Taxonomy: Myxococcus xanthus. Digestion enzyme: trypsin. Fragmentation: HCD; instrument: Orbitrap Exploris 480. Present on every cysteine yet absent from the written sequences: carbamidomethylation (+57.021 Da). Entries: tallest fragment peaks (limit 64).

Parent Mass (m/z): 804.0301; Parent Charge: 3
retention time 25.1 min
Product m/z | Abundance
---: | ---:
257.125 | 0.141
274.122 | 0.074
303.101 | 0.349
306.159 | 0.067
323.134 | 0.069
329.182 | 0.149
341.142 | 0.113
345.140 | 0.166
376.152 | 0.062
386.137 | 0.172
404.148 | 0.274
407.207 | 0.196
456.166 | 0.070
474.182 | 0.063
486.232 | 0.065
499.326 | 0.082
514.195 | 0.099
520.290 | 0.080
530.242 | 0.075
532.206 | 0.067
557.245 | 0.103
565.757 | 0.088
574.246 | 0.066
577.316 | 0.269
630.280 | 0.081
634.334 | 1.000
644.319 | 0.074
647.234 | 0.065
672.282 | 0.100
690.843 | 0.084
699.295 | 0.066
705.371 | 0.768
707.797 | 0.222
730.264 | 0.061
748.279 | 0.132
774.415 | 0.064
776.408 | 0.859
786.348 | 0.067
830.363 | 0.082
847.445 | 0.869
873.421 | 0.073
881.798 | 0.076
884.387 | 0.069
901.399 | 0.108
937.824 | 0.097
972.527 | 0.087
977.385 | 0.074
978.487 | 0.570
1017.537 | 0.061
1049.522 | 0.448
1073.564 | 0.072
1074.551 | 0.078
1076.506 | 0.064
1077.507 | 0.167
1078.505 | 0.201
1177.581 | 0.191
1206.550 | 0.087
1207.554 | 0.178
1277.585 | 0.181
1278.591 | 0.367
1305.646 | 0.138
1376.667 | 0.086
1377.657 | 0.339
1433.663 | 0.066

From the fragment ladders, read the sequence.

A precursor at m/z 804.0301 with charge 3+ means a neutral mass of 2409.068 Da.

The y series is read from the C-terminus and starts from water plus a proton (19.018):
y2 306.159: +287.141 = perhaps M + R, or T + W (order unknown)
y3 407.207: +101.048 = T
y4 520.290: +113.083 = L/I
y5 577.316: +57.026 = G
y6 634.334: +57.018 = G
y7 705.371: +71.037 = A
y8 776.408: +71.037 = A
y9 847.445: +71.037 = A
y10 978.487: +131.042 = M
y11 1049.522: +71.035 = A
y12 1177.581: +128.059 = Q
y13 1305.646: +128.065 = Q
End of the y ladder to MH+: 1104.43 = unidentified residues

b series, read from the N-terminus, beginning at a proton (1.007):
b? 303.101: +302.094 = unidentified residues
b? 404.148: +101.047 = T
b? 532.206: +128.058 = Q
b? 647.234: +115.028 = D
b? 748.279: +101.045 = T
b? 977.385: +229.106 = perhaps Q + T (order unknown)

Between the cleavages of b 977.385 and y 1305.646, by the precursor mass: 128.05 = Q

Partial sequence: <302.094>TQDT<229.106>QQQAMAAAGGLT<287.141>. Leu and Ile weigh the same, so both are written L.

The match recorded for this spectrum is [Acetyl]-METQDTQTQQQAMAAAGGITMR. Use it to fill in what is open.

[Acetyl]-ME accounts for the 302.094 gap (calc. 302.094).
QT accounts for the 229.106 gap (calc. 229.106).
MR accounts for the 287.141 gap (calc. 287.142).
The peptide's calculated mass is 2409.072 Da.

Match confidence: high, 99%
Peak identities:
634.334: y6
847.445: y9
776.408: y8
705.371: y7
978.487: y10
1049.522: y11
303.101: b2
404.148: b3
577.316: y5
407.207: y3
1177.581: y12
386.137: b3-H2O
345.140: internal TQD
329.182: internal GGIT
257.125: internal QQ
1305.646: y13
748.279: b6
514.195: b4-H2O
520.290: y4
644.319: y13-H2O²⁺
274.122: internal AMA
977.385: b8
873.421: y17-H2O²⁺
306.159: y2
532.206: b4
486.232: internal QTQQ
647.234: b5
474.182: internal ETQD
376.152: a3
730.264: b6-H2O